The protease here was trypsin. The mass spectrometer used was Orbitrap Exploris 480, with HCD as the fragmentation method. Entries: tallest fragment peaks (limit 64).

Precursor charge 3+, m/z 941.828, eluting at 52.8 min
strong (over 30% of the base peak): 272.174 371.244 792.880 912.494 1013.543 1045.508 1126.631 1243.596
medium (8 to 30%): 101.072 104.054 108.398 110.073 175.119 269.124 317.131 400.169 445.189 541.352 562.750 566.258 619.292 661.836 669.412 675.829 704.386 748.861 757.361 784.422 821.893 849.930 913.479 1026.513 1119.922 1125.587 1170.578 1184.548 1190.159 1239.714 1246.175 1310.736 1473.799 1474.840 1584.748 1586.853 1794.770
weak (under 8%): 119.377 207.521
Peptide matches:
1) MGQQQVDAEHLLYALLTQDQGLVPR (99%)
Mods: none | Calculated mass: 2822.4385 Da | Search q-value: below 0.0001 | From protein: Chaperone protein ClpB (clpB, A0A4P6HKD8) | Location: 24-48 | Neutral mass: 2822.462 Da | Stretches of unproven order: M1-Q3, Q5-H10
Labelled peaks: 101.072 Imm-Q, 104.054 Imm-M, 110.073 Imm-H, 175.119 y1, 272.174 y2, 317.131 b3, 371.244 y3, 445.189 b4, 541.352 y5, 562.750 b10^2+, 619.292 b11^2+, 669.412 y6, 675.829 b12^2+, 748.861 b13-NH3^2+, 757.361 b13^2+, 784.422 y7, 792.880 b14^2+, 912.494 y8, 1013.543 y9, 1126.631 y10, 1170.578 b21^2+, 1190.159 y21^2+, 1239.714 y11, 1310.736 y12, 1473.799 y13, 1584.748 b14